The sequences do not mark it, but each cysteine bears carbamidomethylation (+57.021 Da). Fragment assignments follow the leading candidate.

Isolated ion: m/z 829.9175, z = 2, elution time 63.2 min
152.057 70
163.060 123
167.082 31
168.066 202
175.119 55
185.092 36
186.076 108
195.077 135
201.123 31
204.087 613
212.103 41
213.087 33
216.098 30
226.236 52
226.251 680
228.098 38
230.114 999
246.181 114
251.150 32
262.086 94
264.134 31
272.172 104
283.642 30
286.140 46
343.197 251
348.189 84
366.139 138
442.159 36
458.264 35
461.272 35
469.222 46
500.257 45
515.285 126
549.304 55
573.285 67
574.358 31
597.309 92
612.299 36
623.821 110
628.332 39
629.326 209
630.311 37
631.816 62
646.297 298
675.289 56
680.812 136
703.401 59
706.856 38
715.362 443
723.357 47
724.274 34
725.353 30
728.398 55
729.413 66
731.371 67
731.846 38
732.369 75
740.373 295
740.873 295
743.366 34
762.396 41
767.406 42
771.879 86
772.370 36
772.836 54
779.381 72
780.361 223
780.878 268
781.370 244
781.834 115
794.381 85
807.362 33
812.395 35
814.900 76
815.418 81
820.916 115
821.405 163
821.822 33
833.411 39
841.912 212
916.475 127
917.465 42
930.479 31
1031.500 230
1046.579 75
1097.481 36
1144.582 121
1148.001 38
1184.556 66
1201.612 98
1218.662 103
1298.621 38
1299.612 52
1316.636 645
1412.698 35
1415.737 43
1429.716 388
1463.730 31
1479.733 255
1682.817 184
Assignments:
246.18 y2
458.26 y4
515.29 y5
629.33 y6
728.40 y7
815.42 y8
916.48 y9
1031.50 y10
1144.58 y11
1201.61 y12
1316.64 y13
1429.72 y14
715.36 y14++
779.38 y15++
230.11 b2
343.20 b3
628.33 b6
743.37 b7
1298.62 b13
612.30 y6-NH3
1299.61 y13-NH3
1412.70 y14-NH3
706.86 y14-NH3++
212.10 b2-H2O
213.09 b2-NH3
725.35 b7-H2O
1184.56 b12-NH3
820.92 p-H2O++
821.41 p-NH3++
286.14 int LN[Deamidated]G
Best hit: TQLN[Deamidated]GLDTSVNGPDVK (prob. 0.99)
Molecular formula: C69H115N19O28; Matched intensity: 40%; Cleavages seen: 14 of 15; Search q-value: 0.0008; Measured neutral mass: 1657.820 Da

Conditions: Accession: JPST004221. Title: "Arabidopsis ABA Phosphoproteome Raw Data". This one is from Arabidopsis thaliana. The sample: strain: Col-0; genotype: wild type; material: root; treatment: abscisic acid (ABA); dose: 50 µM; time: 0 min; extract: phosphopeptide enrichment (HAMMOC). The protein sample was treated with trypsin for digestion. Spectra were acquired by HCD fragmentation; the instrument was Q Exactive.